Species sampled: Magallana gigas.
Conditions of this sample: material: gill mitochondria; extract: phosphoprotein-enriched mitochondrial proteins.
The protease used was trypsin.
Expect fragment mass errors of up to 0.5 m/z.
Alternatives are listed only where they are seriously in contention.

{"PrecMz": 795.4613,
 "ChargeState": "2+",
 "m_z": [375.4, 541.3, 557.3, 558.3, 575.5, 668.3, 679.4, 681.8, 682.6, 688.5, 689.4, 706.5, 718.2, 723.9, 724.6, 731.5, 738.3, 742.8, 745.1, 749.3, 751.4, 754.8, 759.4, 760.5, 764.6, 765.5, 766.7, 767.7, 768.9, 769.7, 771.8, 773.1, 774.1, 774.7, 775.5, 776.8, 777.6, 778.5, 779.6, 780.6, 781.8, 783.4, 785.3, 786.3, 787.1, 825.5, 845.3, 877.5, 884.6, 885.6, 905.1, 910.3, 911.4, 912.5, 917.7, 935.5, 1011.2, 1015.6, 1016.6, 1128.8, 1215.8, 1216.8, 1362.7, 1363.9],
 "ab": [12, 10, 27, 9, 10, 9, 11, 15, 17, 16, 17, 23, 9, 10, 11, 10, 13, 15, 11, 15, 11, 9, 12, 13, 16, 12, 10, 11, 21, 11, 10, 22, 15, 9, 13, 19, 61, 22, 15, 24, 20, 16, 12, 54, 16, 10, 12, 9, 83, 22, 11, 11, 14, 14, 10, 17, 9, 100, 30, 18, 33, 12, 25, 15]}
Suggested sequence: NLFSIMPLMIIAVK, secure
PTMs: none
Precursor mass error: -0.3 ppm
Bond coverage: 5 of 13
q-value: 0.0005
Stretches of unproven order: N1-L2, P7-K14
Annotated peaks: [(375.4, "b3"), (557.3, "b5-H2O"), (575.5, "b5"), (689.4, "b6-NH3"), (706.5, "b6"), (786.3, "precursor-H2O 2+"), (884.6, "y8"), (885.6, "y8 M+1"), (1015.6, "y9"), (1016.6, "y9 M+1"), (1128.8, "y10"), (1215.8, "y11"), (1216.8, "y11 M+1"), (1362.7, "y12"), (1363.9, "y12 M+1")]